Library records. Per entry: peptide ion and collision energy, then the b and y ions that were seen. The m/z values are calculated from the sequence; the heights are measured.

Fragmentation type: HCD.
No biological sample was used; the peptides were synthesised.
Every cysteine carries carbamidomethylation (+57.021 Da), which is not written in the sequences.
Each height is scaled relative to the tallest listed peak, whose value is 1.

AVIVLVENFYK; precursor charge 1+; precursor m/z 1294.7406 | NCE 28
284.197(0.43) b_3
383.265(1.00) b_4
496.349(0.96) b_5
571.287(0.60) y_4
595.418(0.38) b_6
700.330(0.64) y_5
724.460(0.32) b_7
799.398(0.31) y_6
838.503(0.26) b_8
912.483(0.37) y_7
985.572(0.97) b_9
1124.635(0.21) y_9

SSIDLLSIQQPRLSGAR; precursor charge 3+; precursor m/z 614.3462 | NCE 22
175.071(0.05) b_2
175.119(0.01) y_1
288.155(0.03) b_3
378.727(0.07) y_7 2+
403.182(0.13) b_4
442.757(0.08) y_8 2+
506.786(0.19) y_9 2+
516.266(0.13) b_5
563.328(0.21) y_10 2+
606.844(1.00) y_11 2+
629.350(0.08) b_6
663.386(0.76) y_12 2+
716.383(0.02) b_7
719.928(0.24) y_13 2+
777.442(0.55) y_14 2+
833.984(0.10) y_15 2+
1085.584(0.01) b_10

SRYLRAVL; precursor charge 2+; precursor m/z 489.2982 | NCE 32
132.102(0.35) y_1
231.170(0.13) y_2
244.140(0.21) b_2
338.698(0.64) b_5 2+
367.732(0.01) y_6 2+
374.217(0.28) b_6 2+
407.204(0.07) b_3
423.751(0.45) b_7 2+
445.782(0.10) y_7 2+
458.309(0.19) y_4
520.288(0.17) b_4
571.393(0.31) y_5
734.456(1.00) y_6

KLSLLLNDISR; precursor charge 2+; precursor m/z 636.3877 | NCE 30
175.119(0.08) y_1
242.186(0.25) b_2
262.151(0.05) y_2
329.218(0.09) b_3
375.235(0.25) y_3
415.740(0.01) y_7 2+
442.302(0.12) b_4
490.262(0.06) y_4
515.798(0.01) y_9 2+
555.386(0.13) b_5
572.340(0.01) y_10 2+
604.305(0.31) y_5
668.471(0.08) b_6
717.389(0.58) y_6
782.513(0.01) b_7
830.473(0.44) y_7
897.540(0.08) b_8
943.557(0.19) y_8
1010.624(0.01) b_9
1030.589(1.00) y_9
1097.656(0.01) b_10
1143.673(0.37) y_10

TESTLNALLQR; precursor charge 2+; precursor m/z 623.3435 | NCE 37
175.119(0.29) y_1
231.098(0.67) b_2
303.178(0.17) y_2
318.130(0.09) b_3
416.262(0.29) y_3
419.177(0.02) b_4
529.346(0.32) y_4
600.383(0.37) y_5
714.426(0.87) y_6
827.510(0.45) y_7
928.557(0.29) y_8
1015.589(1.00) y_9
1144.632(0.03) y_10

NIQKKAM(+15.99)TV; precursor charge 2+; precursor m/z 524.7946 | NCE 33
118.086(0.14) y_1
219.134(0.35) y_2
228.134(0.58) b_2
366.169(0.14) y_3
411.231(0.19) y_7 2+
466.255(0.23) b_8 2+
467.773(0.39) y_8 2+
484.288(0.34) b_4
565.301(0.38) y_5
693.396(0.52) y_6
821.455(1.00) y_7

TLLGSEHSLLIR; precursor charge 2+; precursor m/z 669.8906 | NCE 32
175.119(0.16) y_1
215.139(0.65) b_2
288.203(0.05) y_2
328.223(0.04) b_3
369.735(0.12) y_6 2+
385.245(0.01) b_4
401.287(0.05) y_3
434.256(0.02) y_7 2+
477.772(0.12) y_8 2+
506.283(0.36) y_9 2+
514.371(0.07) y_4
562.825(0.95) y_10 2+
601.403(0.26) y_5
619.367(0.16) y_11 2+
738.462(0.35) y_6
867.505(0.18) y_7
938.494(0.01) b_9
954.537(0.22) y_8
1011.558(1.00) y_9
1051.578(0.01) b_10
1124.642(0.71) y_10
1164.662(0.02) b_11

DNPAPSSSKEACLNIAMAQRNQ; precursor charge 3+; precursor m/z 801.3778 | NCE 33
147.076(0.27) y_1
230.077(1.00) b_2
261.119(0.06) y_2
327.130(0.60) b_3
398.167(0.26) b_4
417.220(0.17) y_3
545.279(0.24) y_4
616.316(0.55) y_5
747.357(0.64) y_6
818.394(1.00) y_7
823.909(0.05) y_14 2+
828.388(0.03) b_16 2+
910.941(0.05) y_16 2+
931.478(0.22) y_8
954.457(0.05) y_17 2+
1002.983(0.42) y_18 2+
1038.502(0.05) y_19 2+
1045.521(0.18) y_9
1087.028(0.05) y_20 2+
1158.605(0.07) y_10
1318.635(0.07) y_11
1389.673(0.08) y_12

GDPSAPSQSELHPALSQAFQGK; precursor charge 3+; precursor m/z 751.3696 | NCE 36
147.113(0.08) y_1
204.134(0.27) y_2
270.108(0.05) b_3
332.193(0.16) y_3
428.178(0.25) b_5
479.261(0.20) y_4
523.785(0.05) y_10 2+
550.298(0.16) y_5
765.389(0.21) y_7
864.439(0.13) y_16 2+
878.473(0.08) y_8
912.966(0.46) y_17 2+
948.484(0.04) y_18 2+
949.510(0.17) y_9
992.000(0.06) y_19 2+
1046.563(1.00) y_10
1183.622(0.24) y_11

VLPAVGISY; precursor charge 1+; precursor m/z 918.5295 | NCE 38
182.081(0.24) y_1
213.160(0.75) b_2
269.113(1.00) y_2
310.213(0.56) b_3
381.250(0.46) b_4
382.197(0.04) y_3
439.219(0.03) y_4
480.318(0.04) b_5
537.340(0.27) b_6
538.287(0.05) y_5
609.324(0.01) y_6
650.424(0.01) b_7
706.377(0.08) y_7
819.461(0.01) y_8

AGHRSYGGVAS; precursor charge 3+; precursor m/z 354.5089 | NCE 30
106.050(0.58) y_1
129.066(0.02) b_2
177.087(0.11) y_2
211.617(0.01) b_4 2+
266.125(0.02) b_3
336.664(0.03) b_6 2+
365.175(0.12) b_7 2+
393.686(0.60) b_8 2+
422.226(0.04) b_4
443.220(0.09) b_9 2+
509.258(0.03) b_5
672.321(0.02) b_6
729.343(0.04) b_7
786.364(1.00) b_8
885.433(0.11) b_9

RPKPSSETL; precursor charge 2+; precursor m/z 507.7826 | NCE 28
132.102(0.12) y_1
233.150(0.57) y_2
254.161(0.39) b_2
382.256(0.23) b_3
391.711(0.35) b_7 2+
442.235(1.00) b_8 2+
566.341(0.11) b_5
633.309(0.16) y_6
653.373(0.09) b_6
761.404(0.11) y_7
782.416(0.67) b_7
858.457(0.06) y_8
883.463(0.19) b_8

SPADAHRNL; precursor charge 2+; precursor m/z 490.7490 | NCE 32
132.102(0.01) y_1
185.092(0.46) b_2
256.129(0.14) b_3
270.156(0.04) y_4 2+
305.675(0.06) y_5 2+
363.188(0.09) y_6 2+
368.180(0.04) b_7 2+
371.156(0.18) b_4
398.707(0.21) y_7 2+
402.246(0.16) y_3
425.202(0.12) b_8 2+
442.193(0.05) b_5
447.233(0.94) y_8 2+
539.305(0.37) y_4
579.252(0.02) b_6
610.342(0.55) y_5
725.369(0.73) y_6
735.353(0.03) b_7
796.406(1.00) y_7
893.459(0.08) y_8